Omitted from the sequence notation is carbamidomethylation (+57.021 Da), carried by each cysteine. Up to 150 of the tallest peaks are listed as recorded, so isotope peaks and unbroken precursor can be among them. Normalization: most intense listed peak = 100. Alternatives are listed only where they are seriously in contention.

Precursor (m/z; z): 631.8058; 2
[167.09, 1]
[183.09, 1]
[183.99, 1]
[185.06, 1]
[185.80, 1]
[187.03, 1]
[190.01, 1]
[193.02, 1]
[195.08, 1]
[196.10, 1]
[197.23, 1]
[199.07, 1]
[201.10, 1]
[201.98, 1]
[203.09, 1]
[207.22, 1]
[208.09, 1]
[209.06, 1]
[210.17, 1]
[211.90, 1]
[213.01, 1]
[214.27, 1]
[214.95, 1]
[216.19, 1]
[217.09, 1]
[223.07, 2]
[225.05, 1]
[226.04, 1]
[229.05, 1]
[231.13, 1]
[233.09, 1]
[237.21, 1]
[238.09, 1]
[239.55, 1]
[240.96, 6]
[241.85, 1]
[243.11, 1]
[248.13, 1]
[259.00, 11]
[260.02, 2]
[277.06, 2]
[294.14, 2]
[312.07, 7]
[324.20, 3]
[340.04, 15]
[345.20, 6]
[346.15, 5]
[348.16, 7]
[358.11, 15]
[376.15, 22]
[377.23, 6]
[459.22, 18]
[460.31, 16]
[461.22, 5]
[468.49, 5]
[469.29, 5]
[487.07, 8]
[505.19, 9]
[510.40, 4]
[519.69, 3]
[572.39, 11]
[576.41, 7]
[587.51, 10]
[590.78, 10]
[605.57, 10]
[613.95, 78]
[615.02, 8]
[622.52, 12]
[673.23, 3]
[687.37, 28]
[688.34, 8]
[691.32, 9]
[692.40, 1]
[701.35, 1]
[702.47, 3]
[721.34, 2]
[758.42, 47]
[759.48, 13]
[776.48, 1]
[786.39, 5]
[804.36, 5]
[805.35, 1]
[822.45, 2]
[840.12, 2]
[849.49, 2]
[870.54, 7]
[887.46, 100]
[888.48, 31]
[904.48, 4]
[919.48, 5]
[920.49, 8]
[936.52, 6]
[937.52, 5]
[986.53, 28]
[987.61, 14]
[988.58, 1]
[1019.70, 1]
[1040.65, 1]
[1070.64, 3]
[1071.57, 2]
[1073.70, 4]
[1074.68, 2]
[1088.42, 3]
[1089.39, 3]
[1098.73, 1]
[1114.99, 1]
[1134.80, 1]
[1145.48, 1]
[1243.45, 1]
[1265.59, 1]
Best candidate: (+42.01)-M(+15.99)SVEADINGLR
P(correct): 85%
Alternative assignments: n/a
Calculated monoisotopic mass: 1261.5973 Da | Mass error: -0.2 ppm | Share of listed intensity explained: 58% | Cleavages seen: 9 of 10 | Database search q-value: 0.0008 | Order not shown by the fragments: G9-L10
Peak annotations: 259.00 is b2-H2O | 277.06 is b2 | 345.20 is y3 | 348.16 is a3 | 358.11 is b3-H2O | 376.15 is b3 | 377.23 is b3 M+1 | 459.22 is y4 | 487.07 is b4-H2O | 505.19 is b4 | 572.39 is y5 | 673.23 is b6-H2O | 687.37 is y6 | 688.34 is y6 M+1 | 691.32 is b6 | 692.40 is b6 M+1 | 758.42 is y7 | 759.48 is y7 M+1 | 786.39 is b7-H2O | 804.36 is b7 | 805.35 is b7 M+1 | 887.46 is y8 | 888.48 is y8 M+1 | 986.53 is y9 | 987.61 is y9 M+1 | 1073.70 is y10 | 1074.68 is y10 M+1 | 1088.42 is b10

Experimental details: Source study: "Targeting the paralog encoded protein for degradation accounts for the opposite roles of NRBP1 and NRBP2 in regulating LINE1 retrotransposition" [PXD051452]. The biological material was derived from Homo sapiens. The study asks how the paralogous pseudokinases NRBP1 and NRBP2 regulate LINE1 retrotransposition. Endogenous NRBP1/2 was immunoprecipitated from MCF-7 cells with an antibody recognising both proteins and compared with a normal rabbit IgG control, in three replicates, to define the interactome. Recorded for this sample: strain: MCF-7; material: cells; extract: immunoprecipitate, in-gel trypsin digest. The proteins were cleaved with trypsin. Low-resolution MS/MS; allow 0.5 m/z on fragment masses.